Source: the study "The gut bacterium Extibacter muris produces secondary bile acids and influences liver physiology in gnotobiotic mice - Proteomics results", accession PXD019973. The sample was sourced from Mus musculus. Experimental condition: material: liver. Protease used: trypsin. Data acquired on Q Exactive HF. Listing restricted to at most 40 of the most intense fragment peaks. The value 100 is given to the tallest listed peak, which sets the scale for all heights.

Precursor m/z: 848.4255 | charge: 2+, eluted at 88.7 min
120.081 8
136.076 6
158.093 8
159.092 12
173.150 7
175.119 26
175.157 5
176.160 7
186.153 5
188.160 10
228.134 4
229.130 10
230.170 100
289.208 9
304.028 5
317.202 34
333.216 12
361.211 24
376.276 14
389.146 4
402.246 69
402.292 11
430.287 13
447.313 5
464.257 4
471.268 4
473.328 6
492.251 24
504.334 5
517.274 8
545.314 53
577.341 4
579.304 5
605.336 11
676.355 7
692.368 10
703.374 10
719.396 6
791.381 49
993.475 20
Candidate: (tmt)-MMLSWDVSN(deam)GVAR
Conf.: firm
Modified residues: a TMT 6/10/11-plex tag on the N-terminus and deamidation on N9; Molecular formula: C70[13C]4H119N18[15N]O22S2; Explained intensity: 57%; Backbone bonds with an ion: 8 of 12; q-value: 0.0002; Species: Mus musculus; Observed mass: 1694.836 Da
Fragment matches:
mz,ion
158.093,y1-NH3
159.092,immonium W
175.119,y1
228.134,GVA internal
229.130,y2-NH3
230.170,whole tag
333.216,a1
361.211,b1
389.146,SWD internal
402.246,y4
464.257,a2
492.251,b2
517.274,y5
577.341,a3
605.336,b3
692.368,b4
703.374,y7
993.475,b6